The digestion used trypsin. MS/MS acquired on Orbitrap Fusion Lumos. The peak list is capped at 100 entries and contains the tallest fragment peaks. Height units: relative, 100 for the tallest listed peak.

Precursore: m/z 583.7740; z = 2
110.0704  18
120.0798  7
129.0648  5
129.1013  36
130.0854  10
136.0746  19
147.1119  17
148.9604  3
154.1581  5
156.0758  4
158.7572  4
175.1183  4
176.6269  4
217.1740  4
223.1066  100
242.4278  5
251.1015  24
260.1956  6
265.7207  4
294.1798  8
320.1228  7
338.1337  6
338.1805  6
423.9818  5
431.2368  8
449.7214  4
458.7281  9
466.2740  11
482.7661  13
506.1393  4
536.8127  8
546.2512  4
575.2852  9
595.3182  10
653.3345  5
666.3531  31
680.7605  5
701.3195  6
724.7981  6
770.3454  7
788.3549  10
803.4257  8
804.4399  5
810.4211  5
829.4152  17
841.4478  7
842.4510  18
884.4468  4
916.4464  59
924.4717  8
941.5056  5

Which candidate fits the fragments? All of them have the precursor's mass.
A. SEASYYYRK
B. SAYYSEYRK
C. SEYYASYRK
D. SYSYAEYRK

D, which is SYSYAEYRK. Matched b and y ion counts: 2 for A, 3 for B, 2 for C and 9 for D.

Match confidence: high, 99%
Marked peaks: a2 223.1066, y7 916.4464, y1-H2O 129.1013, y5 666.3531, b2 251.1015, imm Y 136.0746, y6 829.4152, y1 147.1119, y3 466.2740, y4 595.3182, y1-NH3 130.0854, y7++ 458.7281, b3-H2O 320.1228, b3 338.1337, y7-H2O++ 449.7214